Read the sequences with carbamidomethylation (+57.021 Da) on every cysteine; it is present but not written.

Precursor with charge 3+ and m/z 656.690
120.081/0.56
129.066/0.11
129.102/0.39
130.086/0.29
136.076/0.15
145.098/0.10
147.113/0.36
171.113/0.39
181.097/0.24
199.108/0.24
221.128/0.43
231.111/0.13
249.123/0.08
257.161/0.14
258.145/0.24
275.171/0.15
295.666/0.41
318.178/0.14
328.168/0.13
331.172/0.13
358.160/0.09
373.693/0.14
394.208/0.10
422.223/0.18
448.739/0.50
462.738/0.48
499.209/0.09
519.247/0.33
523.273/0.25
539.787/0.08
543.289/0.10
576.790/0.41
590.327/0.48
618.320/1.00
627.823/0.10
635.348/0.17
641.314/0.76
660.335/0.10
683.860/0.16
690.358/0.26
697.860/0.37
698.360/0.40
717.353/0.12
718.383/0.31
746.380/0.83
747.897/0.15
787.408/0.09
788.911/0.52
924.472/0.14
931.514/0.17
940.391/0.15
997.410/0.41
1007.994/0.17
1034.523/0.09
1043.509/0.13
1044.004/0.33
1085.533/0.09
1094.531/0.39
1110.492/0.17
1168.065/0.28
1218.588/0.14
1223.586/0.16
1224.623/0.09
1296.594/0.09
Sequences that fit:
- LTGRDFPHIDEIVTVQK (0.99)
Modifications: none | Chemical formula: C88H142N24O27 | Matched intensity: 37% | Bond coverage: 10 of 16 | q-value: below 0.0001 | Source protein: Serine/threonine-protein kinase TOR (LOC113507625, A0A7E5X1F0) | Residues: 2373-2389 | Protein's organism: Trichoplusia ni | Observed mass: 1967.048 Da | Residues whose order the peaks leave open: L1-D5, V13-V15
Peak identities:
641.31,b11++
120.08,immonium F
788.91,b14-H2O++
462.74,b8++
576.79,b10++
698.36,b12++ 13C
129.10,y1-H2O
697.86,b12++
147.11,y1
130.09,y1-NH3
690.36,b6
258.15,y2-NH3
931.51,y8
275.17,y2
257.16,y2-H2O
924.47,b8
543.29,b5
394.21,b7++
787.41,b7
358.16,internal IDE

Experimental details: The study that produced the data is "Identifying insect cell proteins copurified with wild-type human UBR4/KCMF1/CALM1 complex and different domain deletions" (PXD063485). The biological source of the sample is Trichoplusia ni. Sample details: strain: High Five cells; material: purified recombinant human UBR4/KCMF1/CALM1 complex with copurified insect proteins; extract: HisTrap affinity and size-exclusion purification. Peptides were produced with trypsin as the protease. Instrument: Orbitrap Exploris 480, HCD.